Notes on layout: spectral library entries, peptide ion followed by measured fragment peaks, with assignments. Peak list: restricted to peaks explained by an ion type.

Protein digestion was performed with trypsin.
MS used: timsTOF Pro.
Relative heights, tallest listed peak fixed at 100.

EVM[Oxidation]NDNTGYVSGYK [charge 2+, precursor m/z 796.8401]
358.136 32 b3-H2O
367.194 36 y3
377.106 14 internal M[Oxidation]ND
454.226 76 y4
553.292 52 y5
587.208 47 b5-H2O
650.788 12 y12-CH4SO++
682.789 65 y12++
716.354 29 y6
773.375 100 y7
787.839 20 precursor-H2O++
788.334 22 precursor-NH3++
874.424 40 y8
988.454 24 y9
1103.496 15 y10
1200.508 25 y11-NH3
1217.529 35 y11
Match confidence: confident, 99%

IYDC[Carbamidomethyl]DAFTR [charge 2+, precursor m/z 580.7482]
423.228 11 y3
494.271 18 y4
592.281 5 y5-NH3
609.287 9 y5
769.337 7 y6
884.346 100 y7
1047.405 42 y8
Match confidence: confident, 99%

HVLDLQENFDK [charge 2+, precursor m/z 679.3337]
209.135 6 a2
237.131 22 b2
262.136 12 y2
332.204 22 b3-H2O
350.215 15 b3
372.147 6 internal QEN
409.202 20 y3
447.227 5 b4-H2O
465.240 29 b4
506.217 7 y4-NH3
523.245 32 y4
550.328 11 a5
578.319 26 b5
652.289 26 y5
670.328 14 precursor-H2O++
670.826 15 precursor-NH3++
671.324 18 precursor-NH3++ iso1
706.377 34 b6
763.317 10 y6-NH3
780.344 24 y6
835.425 25 b7
893.428 31 y7
949.461 20 b8
1008.454 37 y8
1121.535 100 y9
1211.547 9 b10
1220.602 24 y10
Match confidence: confident, 99%

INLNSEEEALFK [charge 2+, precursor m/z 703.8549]
276.166 19 y2-H2O
294.180 27 y2
341.213 23 b3
478.297 83 y4
638.804 18 y11-NH3++
654.306 23 b6-NH3
865.427 30 y7
934.431 20 y8-H2O
952.444 67 y8
1066.493 100 y9
1179.573 57 y10
1180.583 82 y10 iso1
Match confidence: confident, 99%